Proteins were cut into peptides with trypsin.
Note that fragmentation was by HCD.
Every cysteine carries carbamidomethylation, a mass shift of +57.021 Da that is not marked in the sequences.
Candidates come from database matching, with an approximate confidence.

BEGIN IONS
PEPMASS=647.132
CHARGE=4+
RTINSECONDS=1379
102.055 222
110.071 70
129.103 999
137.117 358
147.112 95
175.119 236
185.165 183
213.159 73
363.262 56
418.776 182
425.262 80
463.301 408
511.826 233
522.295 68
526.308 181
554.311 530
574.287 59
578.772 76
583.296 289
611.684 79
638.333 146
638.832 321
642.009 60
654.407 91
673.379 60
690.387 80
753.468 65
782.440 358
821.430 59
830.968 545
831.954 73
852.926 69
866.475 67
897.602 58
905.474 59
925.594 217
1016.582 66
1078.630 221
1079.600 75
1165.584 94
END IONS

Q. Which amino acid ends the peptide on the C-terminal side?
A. Arginine [R].

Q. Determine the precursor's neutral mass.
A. Using (m/z − 1.00728) × 4, the mass is 2584.499 Da.

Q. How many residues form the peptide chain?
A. Length: 22 residues.

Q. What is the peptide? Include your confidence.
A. {"LRKAKKEAPPMEKPEVVKTHLR": "99%"}

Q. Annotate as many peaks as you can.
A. 102.06 Imm-E, 110.07 Imm-H, 175.12 y1, 363.26 b6 2+, 418.78 b7-H2O 2+, 425.26 y3, 463.30 b8 2+, 511.83 b9 2+, 526.31 y4, 554.31 y14 3+, 611.68 b16 3+, 654.41 y5, 690.39 b12 2+, 753.47 y6, 782.44 y13 2+, 830.97 y14 2+, 866.48 y15 2+, 897.60 a8, 925.59 b8, 1078.63 y9

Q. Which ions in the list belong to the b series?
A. b6, b8, b9, b12 and b16.

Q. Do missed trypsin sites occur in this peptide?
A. 5: after R2, K3, K5, K6 and K18.

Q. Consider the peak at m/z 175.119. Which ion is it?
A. The peak at m/z 175.119 is y1: the last residue (R), charge 1+.

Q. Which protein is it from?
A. Small ribosomal subunit protein uS19 (RPS15, P62841), residues 60 to 81.